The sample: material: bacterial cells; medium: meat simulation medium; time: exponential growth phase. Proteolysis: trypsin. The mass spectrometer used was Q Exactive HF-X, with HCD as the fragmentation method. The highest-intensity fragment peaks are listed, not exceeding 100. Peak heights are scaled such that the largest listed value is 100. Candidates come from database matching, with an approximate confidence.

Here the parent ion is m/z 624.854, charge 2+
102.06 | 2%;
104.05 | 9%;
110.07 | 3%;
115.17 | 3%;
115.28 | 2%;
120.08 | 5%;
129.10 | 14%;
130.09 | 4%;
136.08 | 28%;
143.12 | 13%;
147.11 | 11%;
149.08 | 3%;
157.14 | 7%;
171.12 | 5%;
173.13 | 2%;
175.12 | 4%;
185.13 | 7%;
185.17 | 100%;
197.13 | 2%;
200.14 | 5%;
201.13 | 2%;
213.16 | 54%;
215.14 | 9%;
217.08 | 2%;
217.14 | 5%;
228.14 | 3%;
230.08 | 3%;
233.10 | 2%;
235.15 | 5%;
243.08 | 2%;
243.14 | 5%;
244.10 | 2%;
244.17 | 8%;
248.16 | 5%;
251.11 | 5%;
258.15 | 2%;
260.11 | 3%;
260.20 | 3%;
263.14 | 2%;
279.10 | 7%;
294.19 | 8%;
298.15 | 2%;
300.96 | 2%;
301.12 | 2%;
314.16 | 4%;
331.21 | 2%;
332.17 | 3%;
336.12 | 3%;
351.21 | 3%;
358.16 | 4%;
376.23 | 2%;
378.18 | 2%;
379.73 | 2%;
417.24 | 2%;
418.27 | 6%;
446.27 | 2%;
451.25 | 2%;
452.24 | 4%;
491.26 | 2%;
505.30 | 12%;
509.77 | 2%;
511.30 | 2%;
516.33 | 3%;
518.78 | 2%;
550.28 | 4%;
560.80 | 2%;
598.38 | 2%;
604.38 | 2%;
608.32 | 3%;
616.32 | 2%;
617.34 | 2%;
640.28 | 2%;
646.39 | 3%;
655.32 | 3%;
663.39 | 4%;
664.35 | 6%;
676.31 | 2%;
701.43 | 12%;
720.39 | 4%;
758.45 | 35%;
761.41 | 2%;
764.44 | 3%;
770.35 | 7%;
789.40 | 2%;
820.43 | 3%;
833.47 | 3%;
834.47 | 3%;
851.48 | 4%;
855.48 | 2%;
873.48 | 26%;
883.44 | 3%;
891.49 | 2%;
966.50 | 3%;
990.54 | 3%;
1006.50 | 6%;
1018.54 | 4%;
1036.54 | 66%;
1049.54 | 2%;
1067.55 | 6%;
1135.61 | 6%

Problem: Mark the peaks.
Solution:
  147.11 y1 +K
  248.16 y2 +T
  418.27 y4 +GI
  505.30 y5 +S
  604.38 y6 +V
  701.43 y7 +P
  758.45 y8 +G
  379.73 y8++
  873.48 y9 +D
  1036.54 y10 +Y
  518.78 y10++
  1135.61 y11 +V
  213.16 b2 +IV
  376.23 b3 +Y
  491.26 b4 +D
  129.10 y1-H2O
  130.09 y1-NH3
  1018.54 y10-H2O
  509.77 y10-H2O++
  185.17 a2
  143.12 int(GI-CO)
  171.12 int(GI)
  197.13 int(PV)
  215.14 int(IT)
  235.15 int(VY-CO)
  251.11 int(YD-CO)
  258.15 int(SGI)
  263.14 int(VY)
  279.10 int(YD)
  336.12 int(YDG)
  136.08 immonium Y

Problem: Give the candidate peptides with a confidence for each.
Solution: IVYDGPVSGITK (confidence 99%)

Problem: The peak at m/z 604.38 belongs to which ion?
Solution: m/z 604.38, ion y6, the last 6 residues (VSGITK), charge 1+.